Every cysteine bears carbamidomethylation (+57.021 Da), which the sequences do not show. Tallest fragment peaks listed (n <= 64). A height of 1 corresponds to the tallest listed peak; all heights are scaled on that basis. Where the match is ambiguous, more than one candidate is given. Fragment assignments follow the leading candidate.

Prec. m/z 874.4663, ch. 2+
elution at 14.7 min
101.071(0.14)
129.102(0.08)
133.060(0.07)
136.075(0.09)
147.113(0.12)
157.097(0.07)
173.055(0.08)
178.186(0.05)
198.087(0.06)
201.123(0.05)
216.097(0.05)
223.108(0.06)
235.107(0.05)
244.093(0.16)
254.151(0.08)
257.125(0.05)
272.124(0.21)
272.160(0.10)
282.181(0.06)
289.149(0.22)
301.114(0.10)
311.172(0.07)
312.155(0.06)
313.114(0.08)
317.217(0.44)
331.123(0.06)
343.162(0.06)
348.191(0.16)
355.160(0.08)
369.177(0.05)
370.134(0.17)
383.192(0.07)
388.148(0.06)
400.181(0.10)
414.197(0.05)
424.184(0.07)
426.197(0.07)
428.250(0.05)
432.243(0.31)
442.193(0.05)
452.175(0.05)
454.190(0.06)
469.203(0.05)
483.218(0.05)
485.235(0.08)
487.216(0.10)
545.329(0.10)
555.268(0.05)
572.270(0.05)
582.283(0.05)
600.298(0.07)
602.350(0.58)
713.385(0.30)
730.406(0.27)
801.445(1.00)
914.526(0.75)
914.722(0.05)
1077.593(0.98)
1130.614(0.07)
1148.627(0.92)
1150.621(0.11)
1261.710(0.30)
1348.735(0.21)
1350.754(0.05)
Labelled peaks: 147.113 -> y1 +K, 317.217 -> y3 +GL, 432.243 -> y4 +D, 545.329 -> y5 +L, 602.350 -> y6 +G, 730.406 -> y7 +Q, 801.445 -> y8 +A, 914.526 -> y9 +I, 1077.593 -> y10 +Y, 1148.627 -> y11 +A, 1261.710 -> y12 +L, 1348.735 -> y13 +S, 157.097 -> b2 +VG, 272.124 -> b3 +D, 400.181 -> b4 +Q, 487.216 -> b5 +S, 600.298 -> b6 +L, 713.385 -> y7-NH3, 1130.614 -> y11-H2O, 469.203 -> b5-H2O, 582.283 -> b6-H2O, 129.102 -> a2, 173.055 -> internal GD, 198.087 -> internal QS-H2O, 201.123 -> internal SL, 216.097 -> internal QS, 235.107 -> internal AY, 244.093 -> internal DQ, 254.151 -> internal SLA-H2O, 257.125 -> internal AQG, 272.160 -> internal SLA, 301.114 -> internal GDQ, 313.114 -> internal DQS-H2O, 331.123 -> internal DQS, 343.162 -> internal GLDG, 348.191 -> internal LAY, 414.197 -> internal QGLD, 101.071 -> imm. Q, 136.075 -> imm. Y
Likeliest peptide: VGDQSLAYIAQGLDGLK (prob. 0.99)
Modifications: none
Monoisotopic mass: 1746.9152 Da
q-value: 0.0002
Precursor neutral mass: 1746.918 Da
Stretches of unproven order: V1-G2, G15-L16

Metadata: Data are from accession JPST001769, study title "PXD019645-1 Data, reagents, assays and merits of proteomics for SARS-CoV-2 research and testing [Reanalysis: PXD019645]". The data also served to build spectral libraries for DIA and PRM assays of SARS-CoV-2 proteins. Digestion was done with trypsin. These spectra were measured on Orbitrap Fusion Lumos.